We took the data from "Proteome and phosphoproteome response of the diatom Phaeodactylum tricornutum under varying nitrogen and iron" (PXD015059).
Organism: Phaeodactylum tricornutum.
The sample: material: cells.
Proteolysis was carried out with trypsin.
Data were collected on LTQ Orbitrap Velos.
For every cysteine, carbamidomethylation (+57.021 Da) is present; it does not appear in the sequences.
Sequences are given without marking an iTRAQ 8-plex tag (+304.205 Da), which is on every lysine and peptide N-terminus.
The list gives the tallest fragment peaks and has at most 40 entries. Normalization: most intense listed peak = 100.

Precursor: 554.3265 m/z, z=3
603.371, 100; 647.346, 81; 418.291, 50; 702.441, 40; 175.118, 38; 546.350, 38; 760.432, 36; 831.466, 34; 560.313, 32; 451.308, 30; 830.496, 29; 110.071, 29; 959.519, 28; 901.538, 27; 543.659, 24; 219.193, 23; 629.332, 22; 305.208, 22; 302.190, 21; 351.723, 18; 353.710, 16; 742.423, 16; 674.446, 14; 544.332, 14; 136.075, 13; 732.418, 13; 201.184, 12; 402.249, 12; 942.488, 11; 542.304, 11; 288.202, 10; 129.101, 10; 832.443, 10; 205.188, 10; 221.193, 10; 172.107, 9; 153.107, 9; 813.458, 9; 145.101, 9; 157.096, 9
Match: IQGVQALSGTGGLR - 99%
Formula: C64[13C]7H125N22[15N]O22; Calculated monoisotopic mass: 1659.9575 Da; Precursor mass error: +0.1 ppm; Cleavages seen: 11 of 13; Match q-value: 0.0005; Protein: Aspartate aminotransferase (PTTT1_LOCUS37466, A0A8J9X9Q8); Protein's organism: Phaeodactylum tricornutum
Peak identities: 129.101 int GV-CO, 157.096 int GV, 175.118 y1, 288.202 y2, 402.249 y4, 418.291 b1, 542.304 y6-H2O, 546.350 b2, 560.313 y6, 603.371 b3, 629.332 y7-H2O, 647.346 y7, 674.446 a4, 702.441 b4, 742.423 y8-H2O, 760.432 y8, 813.458 y9-H2O, 830.496 b5, 831.466 y9, 901.538 b6, 942.488 y10-NH3, 959.519 y10